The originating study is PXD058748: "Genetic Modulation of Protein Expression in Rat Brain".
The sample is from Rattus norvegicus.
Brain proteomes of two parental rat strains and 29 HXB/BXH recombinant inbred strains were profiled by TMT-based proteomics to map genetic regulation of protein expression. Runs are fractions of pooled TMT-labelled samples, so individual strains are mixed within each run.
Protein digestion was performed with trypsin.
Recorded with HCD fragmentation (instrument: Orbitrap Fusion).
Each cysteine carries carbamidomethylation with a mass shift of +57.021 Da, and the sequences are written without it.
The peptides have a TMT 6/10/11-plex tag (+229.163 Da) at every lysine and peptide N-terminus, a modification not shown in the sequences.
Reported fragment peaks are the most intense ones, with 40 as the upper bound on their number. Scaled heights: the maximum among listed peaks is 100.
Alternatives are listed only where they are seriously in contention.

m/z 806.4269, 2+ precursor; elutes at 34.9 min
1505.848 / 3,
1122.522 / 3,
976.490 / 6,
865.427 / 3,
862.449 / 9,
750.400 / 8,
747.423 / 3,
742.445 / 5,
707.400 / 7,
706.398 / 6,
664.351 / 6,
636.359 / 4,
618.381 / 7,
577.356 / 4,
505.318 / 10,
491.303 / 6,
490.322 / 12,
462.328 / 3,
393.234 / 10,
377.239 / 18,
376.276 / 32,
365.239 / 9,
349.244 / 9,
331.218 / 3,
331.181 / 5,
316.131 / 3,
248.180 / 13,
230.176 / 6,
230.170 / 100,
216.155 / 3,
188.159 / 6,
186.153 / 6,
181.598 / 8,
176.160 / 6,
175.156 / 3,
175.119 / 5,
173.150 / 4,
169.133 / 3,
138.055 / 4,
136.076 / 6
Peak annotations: 376.276 (y1 +K), 505.318 (y2 +E), 636.359 (y3 +M), 750.400 (y4 +N), 865.427 (y5 +D), 1122.522 (y7 +QE), 377.239 (b1 +F), 490.322 (b2 +L), 618.381 (b3 +Q), 747.423 (b4 +E), 862.449 (b5 +D), 976.490 (b6 +N), 349.244 (a1), 462.328 (a2), 230.170 (cleaved tag)
Proposed peptide: FLQEDNMEK
Confidence in the match: near certain
Modified residues: only the fixed ones
Formula: C65[13C]8H116N14[15N]2O22S
Precursor error: +0.8 ppm
Backbone bonds with an ion: 8 of 8
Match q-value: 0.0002
Protein match: Cytochrome P450 4X1 (Cyp4x1, Q8K4D6)
Location: 60-68